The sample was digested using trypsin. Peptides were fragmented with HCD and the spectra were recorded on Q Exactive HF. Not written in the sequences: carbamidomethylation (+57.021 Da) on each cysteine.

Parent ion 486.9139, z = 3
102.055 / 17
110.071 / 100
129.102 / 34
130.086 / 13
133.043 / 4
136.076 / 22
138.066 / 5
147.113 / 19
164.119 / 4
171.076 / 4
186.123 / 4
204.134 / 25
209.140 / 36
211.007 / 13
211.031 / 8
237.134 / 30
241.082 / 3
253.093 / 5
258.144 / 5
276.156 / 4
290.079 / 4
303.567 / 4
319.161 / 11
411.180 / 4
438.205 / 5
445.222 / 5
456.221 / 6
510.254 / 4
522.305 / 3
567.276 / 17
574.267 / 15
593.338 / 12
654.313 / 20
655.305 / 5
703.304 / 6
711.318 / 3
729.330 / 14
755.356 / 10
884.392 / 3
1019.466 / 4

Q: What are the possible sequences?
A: HVLTAAHCIHDGK (prob. 99%)

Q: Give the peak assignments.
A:
y1	147.11
y2	204.13
y3	319.16
y4	456.22
y6	729.33
b2	237.13
b5	522.31
b6	593.34
y1-H2O	129.10
y1-NH3	130.09
y4-H2O	438.21
y6-H2O	711.32
a2	209.14
internal-HD	253.09
internal-HCI	411.18
immonium H	110.07
immonium C(cam)	133.04
Likely also present: KGVCEETSGAYEK (3+), giving b2 186.12, y2 276.16, b4 445.22, y4 510.25, y5 567.28, b5 574.27, y6 654.31, b6 703.30, y7 755.36